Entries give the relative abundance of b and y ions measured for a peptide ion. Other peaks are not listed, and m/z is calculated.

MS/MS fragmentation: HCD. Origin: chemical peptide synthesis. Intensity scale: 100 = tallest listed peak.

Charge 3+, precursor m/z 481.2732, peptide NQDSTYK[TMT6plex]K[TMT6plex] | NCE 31
243.11 12 = b2; 358.14 4 = b3; 367.27 29 = y2++; 376.28 18 = y1; 448.80 40 = y3++; 499.33 24 = y4++; 542.84 62 = y5++; 600.36 100 = y6++; 664.38 3 = y7++

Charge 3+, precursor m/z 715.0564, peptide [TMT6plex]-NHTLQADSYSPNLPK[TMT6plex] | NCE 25
376.28 12 = y1; 399.26 33 = y5++; 412.23 17 = b5++; 442.77 8 = y6++; 447.75 8 = b6++; 473.33 100 = y2; 505.27 21 = b7++; 548.78 29 = b8++; 586.41 12 = y3; 630.31 8 = b9++;
673.83 29 = b10++; 695.40 12 = b4; 700.46 4 = y4; 779.38 12 = b12++; 797.51 58 = y5; 823.46 8 = b5; 835.92 12 = b13++; 884.54 17 = y6; 894.50 4 = b6; 1009.53 8 = b7;
1096.56 4 = b8; 1259.62 12 = b9; 1346.65 12 = b10

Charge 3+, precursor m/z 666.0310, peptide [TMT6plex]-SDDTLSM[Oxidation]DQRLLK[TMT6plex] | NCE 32
376.28 12 = y1; 432.23 4 = b2; 443.81 100 = y5++; 489.36 8 = y2; 547.26 12 = b3; 602.44 8 = y3; 648.30 4 = b4; 725.42 8 = y10++; 761.39 4 = b5; 1110.48 4 = b8